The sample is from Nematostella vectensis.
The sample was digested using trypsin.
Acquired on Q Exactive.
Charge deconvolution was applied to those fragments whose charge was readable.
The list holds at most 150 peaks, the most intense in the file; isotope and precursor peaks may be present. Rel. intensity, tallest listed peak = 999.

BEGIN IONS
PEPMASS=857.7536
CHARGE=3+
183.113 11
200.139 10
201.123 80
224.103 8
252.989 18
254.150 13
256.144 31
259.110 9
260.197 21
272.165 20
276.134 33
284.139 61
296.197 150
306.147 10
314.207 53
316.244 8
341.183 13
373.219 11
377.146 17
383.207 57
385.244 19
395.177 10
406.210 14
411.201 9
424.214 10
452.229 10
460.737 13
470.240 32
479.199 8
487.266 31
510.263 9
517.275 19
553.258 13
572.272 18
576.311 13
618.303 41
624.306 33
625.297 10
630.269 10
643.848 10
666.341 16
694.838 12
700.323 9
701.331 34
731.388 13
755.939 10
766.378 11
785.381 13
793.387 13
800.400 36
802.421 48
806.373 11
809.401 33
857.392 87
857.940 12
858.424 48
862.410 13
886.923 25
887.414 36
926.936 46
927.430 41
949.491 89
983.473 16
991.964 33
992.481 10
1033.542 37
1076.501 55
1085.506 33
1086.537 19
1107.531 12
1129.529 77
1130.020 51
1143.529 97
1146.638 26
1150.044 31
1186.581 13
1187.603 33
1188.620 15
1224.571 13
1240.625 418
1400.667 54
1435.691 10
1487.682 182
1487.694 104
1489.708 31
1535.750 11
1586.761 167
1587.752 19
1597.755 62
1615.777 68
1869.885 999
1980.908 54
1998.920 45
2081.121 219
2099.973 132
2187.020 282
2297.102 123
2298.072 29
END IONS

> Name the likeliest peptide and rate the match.
LSLASTEPWVSC[+57.0215]PGHFALMNTPR [99%]

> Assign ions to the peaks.
y3 (373.22), y4 (487.27), y5 (618.30), y6 (731.39), y7 (802.42), y8 (949.49), y9 (1086.54), y11 (1240.63), y12 (1400.67), y13 (1487.69), y14 (1586.76), y15++ (886.92), y16 (1869.89), y17 (1998.92), y18 (2099.97), y19 (2187.02), y20++ (1129.53), b2 (201.12), b3 (314.21), b4 (385.24), y4-NH3 (470.24), y16-NH3++ (926.94), y17-H2O (1980.91), y19-NH3++ (1085.51), b2-H2O (183.11), b3-H2O (296.20), PW-CO internal (256.14), PW internal (284.14), PWV internal (383.21), PWVSC[+57.0215] internal (630.27), y16-NH3++ isotope (927.43), y14 isotope (1587.75)

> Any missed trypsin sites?
Count: 0.

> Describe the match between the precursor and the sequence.
That is an error of -0.8 ppm, since the calculated m/z is 857.7543.

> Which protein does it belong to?
Tripeptidyl-peptidase 2 (NEMVEDRAFT_v1g176183, A7T1C0), residues 577 to 599.